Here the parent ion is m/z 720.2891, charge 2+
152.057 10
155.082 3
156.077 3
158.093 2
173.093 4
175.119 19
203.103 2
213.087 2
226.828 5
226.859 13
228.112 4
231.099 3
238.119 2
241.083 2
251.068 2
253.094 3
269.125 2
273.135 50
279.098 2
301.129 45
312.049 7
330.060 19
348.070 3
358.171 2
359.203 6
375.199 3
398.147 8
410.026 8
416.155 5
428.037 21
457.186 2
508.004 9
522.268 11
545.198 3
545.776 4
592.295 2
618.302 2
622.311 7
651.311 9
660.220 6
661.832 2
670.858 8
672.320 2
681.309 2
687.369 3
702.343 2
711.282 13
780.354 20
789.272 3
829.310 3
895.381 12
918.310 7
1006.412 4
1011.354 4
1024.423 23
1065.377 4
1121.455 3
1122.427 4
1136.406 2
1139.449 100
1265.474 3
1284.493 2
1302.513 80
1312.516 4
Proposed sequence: HYDEDEEFAER
Match confidence: 99%
Alternatives: none close
Modifications: none | Formula: C61H82N16O25 | Calculated monoisotopic mass: 1438.5637 Da | Precursor error: -0.0 ppm | Share of listed intensity explained: 70% | Cleavages seen: 10 of 10 | Protein match: Arginine--tRNA ligase (argS, Q8XCH2) | Taxon: Escherichia coli
Explained peaks: 175.119 = y1, 375.199 = y3, 522.268 = y4, 651.311 = y5, 780.354 = y6, 895.381 = y7, 1024.423 = y8, 1139.449 = y9, 1302.513 = y10, 301.129 = b2, 416.155 = b3, 545.198 = b4, 660.220 = b5, 789.272 = b6, 918.310 = b7, 1065.377 = b8, 1136.406 = b9, 1265.474 = b10, 158.093 = y1-NH3, 358.171 = y3-NH3, 1006.412 = y8-H2O, 1122.427 = y9-NH3, 1284.493 = y10-H2O, 398.147 = b3-H2O, 273.135 = a2, 711.282 = precursor-H2O²⁺, 279.098 = YD internal

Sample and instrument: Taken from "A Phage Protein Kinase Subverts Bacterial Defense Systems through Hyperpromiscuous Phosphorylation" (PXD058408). Source species: Escherichia coli. Sample conditions: material: cells. For digestion, trypsin was used. The fragments were produced by HCD.